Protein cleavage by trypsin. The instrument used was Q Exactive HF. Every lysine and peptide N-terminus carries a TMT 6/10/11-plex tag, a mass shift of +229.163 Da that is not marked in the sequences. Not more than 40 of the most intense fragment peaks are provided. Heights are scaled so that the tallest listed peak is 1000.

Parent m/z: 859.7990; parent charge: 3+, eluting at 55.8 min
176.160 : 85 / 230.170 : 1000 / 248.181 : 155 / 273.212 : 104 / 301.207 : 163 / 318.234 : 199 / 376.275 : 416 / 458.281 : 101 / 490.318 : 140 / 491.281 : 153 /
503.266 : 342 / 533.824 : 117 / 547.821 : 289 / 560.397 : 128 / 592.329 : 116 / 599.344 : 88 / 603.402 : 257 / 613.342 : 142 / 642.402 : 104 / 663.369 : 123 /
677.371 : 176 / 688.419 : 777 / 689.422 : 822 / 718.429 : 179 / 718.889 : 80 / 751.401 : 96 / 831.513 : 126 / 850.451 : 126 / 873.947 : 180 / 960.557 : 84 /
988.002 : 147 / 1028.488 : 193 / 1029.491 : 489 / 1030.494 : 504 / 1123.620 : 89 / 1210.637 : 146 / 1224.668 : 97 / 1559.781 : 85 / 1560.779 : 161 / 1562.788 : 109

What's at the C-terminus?
Lysine, i.e. K.

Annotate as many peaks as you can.
376.275  y1 +K
490.318  y2 +N
603.402  y3 +L
718.429  y4 +D
831.513  y5 +I
960.557  y6 +E
1123.620  y7 +Y
1224.668  y8 +T
503.266  b3 +TGD
547.821  b6^2 +KPH
613.342  b7^2 +M
677.371  b8^2 +Q
873.947  b11^2 +TYE
988.002  b13^2 +ID
718.889  b9-H2O^2
230.170  intact tag

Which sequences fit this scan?
TGDKPHMQTYEIDLNK, probability 0.99